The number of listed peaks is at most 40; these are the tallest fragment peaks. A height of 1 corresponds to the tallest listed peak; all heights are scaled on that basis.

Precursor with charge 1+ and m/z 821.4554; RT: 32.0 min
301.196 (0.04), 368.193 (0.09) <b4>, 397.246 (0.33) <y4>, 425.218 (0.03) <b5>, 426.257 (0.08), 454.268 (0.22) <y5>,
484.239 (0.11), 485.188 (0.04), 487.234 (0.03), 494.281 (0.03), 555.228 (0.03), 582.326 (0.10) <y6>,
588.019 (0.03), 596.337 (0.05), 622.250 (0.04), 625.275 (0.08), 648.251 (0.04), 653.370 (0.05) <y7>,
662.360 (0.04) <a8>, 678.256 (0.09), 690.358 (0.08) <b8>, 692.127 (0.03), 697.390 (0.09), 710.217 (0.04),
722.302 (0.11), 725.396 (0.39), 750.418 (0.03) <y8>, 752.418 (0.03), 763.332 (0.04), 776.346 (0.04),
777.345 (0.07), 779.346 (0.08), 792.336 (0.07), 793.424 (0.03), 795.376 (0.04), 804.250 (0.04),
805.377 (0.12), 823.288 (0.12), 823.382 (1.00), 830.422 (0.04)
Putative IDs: {"APAQGPPAL": "firm"}
PTMs: none; Chemical formula: C37H60N10O11; Monoisotopic mass: 820.4443 Da; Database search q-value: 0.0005; Source protein: E3 ubiquitin-protein ligase NEURL3 (NEURL3, Q96EH8); Order taken from the database: P6-A8

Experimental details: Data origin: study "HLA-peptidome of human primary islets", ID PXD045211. Material from Homo sapiens was analysed. Experimental condition: material: pancreatic islets; clinical group: non-diabetic donor; treatment: none (untreated); extract: HLA class I-bound peptides (W6/32 immunoprecipitation). No protease was used to prepare these peptides. Instrument | timsTOF SCP.